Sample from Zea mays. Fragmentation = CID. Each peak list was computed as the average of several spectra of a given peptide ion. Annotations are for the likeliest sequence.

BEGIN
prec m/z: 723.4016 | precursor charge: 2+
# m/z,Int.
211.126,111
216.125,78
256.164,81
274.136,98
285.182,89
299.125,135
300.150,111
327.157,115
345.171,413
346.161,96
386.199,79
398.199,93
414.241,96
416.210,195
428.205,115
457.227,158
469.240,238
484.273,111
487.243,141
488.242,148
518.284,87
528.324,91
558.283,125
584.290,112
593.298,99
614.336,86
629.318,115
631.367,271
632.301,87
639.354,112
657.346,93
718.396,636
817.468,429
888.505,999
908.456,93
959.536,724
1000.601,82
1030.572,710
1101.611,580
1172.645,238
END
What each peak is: {"b3+": 274.136, "b4-H2O+": 327.157, "b4+": 345.171, "b5-H2O+": 398.199, "b5+": 416.210, "b6-H2O+": 469.240, "b6+": 487.243, "y4+": 518.284, "b7+": 558.283, "y5-NH3+": 614.336, "b8+": 629.318, "y5+": 631.367, "y6+": 718.396, "y7+": 817.468, "y8+": 888.505, "y9+": 959.536, "y10+": 1030.572, "y11+": 1101.611, "y12+": 1172.645}
Peptide call: TTAAAAAAVSLETLR
Estimated confidence: very strong
Not ruled out: none
Molecular formula: C61H108N18O22; Bond coverage: 9 of 14; Order taken from the database: T1-A3, E12-R15